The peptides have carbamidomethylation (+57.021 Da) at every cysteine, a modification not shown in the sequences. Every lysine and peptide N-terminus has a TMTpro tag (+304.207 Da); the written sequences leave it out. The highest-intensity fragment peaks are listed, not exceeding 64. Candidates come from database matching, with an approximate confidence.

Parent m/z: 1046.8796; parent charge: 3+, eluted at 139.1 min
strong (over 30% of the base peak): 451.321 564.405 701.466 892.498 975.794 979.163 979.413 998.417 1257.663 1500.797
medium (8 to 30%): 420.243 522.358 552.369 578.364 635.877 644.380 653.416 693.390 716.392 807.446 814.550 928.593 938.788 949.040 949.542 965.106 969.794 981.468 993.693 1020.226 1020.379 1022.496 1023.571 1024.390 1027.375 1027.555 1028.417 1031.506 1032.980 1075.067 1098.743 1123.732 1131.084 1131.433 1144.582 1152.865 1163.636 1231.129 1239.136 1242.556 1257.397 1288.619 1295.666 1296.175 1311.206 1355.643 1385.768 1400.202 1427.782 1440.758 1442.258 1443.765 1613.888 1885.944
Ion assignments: {"420.243": "b1", "451.321": "y1", "564.405": "y2", "578.364": "y7^2+", "635.877": "y8^2+", "693.390": "y9^2+", "701.466": "y3", "716.392": "b4-H3PO4", "807.446": "y11^2+", "814.550": "y4", "892.498": "y13^2+", "928.593": "y5", "949.040": "y14^2+", "949.542": "y14^2+ isotope", "1031.506": "b7-H3PO4", "1144.582": "b8-H3PO4", "1239.136": "b20-H3PO4^2+", "1242.556": "b8", "1257.663": "b9-H3PO4", "1295.666": "b21-H3PO4^2+", "1296.175": "b21-H3PO4^2+ isotope", "1311.206": "y21-H3PO4^2+", "1355.643": "b9", "1385.768": "y9", "1427.782": "b11-H3PO4", "1500.797": "y10", "1613.888": "y11", "1885.944": "b15-H3PO4"}
Possible peptides:
- DVQS(ph)GEEIIGLIDDDNINLHLK: 99%
PTMs: phosphorylation on S4
Calculated monoisotopic mass: 3137.6143 Da
Error: +0.9 ppm
Bond coverage: 13 of 21
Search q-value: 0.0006
From protein: Protein MAM3, putative (PF3D7_0932100, C0H584)
Neutral mass: 3137.617 Da
Order taken from the database: V2-I8, G10-L11, N16-I17

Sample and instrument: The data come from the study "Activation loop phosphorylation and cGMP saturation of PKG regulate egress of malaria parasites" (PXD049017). The sample material stems from Plasmodium falciparum 3D7. Experimental condition: strain: 3D7; material: schizonts; treatment: compound 2 for 2 h then washout for 15 min; extract: phosphopeptides (SMOAC TiO2 and Fe-NTA), high pH reversed-phase fraction; tmt mix: PKG-GFP control, pkg T695A and pkg T695E lines (rapamycin treated), 3 biological x 2 technical replicates; fraction: 4. The protease used was trypsin. The measurements used Orbitrap Eclipse as the mass spectrometer and CID for fragmentation.